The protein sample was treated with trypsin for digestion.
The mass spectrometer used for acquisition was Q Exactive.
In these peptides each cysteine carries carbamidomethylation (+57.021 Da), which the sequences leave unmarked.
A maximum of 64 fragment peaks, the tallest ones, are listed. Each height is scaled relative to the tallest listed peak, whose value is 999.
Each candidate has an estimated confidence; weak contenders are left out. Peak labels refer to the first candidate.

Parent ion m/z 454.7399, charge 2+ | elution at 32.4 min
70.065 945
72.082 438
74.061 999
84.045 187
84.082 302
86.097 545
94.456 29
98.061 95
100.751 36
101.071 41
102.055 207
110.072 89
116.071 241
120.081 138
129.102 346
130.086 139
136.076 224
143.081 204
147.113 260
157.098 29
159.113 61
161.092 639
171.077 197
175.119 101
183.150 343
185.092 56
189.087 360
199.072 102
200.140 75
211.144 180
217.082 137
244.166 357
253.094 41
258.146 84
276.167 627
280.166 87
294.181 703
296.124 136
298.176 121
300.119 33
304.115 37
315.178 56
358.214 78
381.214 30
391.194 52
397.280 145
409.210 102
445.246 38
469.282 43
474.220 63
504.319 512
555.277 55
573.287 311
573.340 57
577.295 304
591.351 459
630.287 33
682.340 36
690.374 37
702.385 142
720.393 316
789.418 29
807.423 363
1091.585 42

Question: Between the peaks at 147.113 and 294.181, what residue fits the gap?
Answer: Observed 147.068, residue mass 147.068, matched to phenylalanine (F).

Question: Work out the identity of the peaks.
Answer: 147.113 y1 +K; 294.181 y2 +F; 504.319 y4 +PI; 591.351 y5 +S; 720.393 y6 +E; 807.423 y7 +S; 189.087 b2 +TS; 129.102 y1-H2O; 130.086 y1-NH3; 573.340 y5-H2O; 702.385 y6-H2O; 789.418 y7-H2O; 171.077 b2-H2O; 300.119 b3-H2O; 74.061 a1; 161.092 a2; 157.098 int SP-CO; 183.150 int PI-CO; 185.092 int SP; 199.072 int SE-H2O; 211.144 int PI; 217.082 int SE; 280.166 int SPI-H2O; 298.176 int SPI; 304.115 int SES; 358.214 int PIF; 445.246 int SPIF; 70.065 imm. P; 84.045 imm. E-H2O; 84.082 imm. K-NH3; 86.097 imm. L/I; 102.055 imm. E; 120.081 imm. F

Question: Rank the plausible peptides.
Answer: TSESPIFK (99%)

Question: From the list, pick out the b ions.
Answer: b2.

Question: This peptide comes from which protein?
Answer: 5'-nucleotidase SurE (surE, A0A0B7GWE1, Treponema phagedenis), residues 238 to 245.

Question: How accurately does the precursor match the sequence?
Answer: m/z (calc) = 454.7398; error = +0.2 ppm.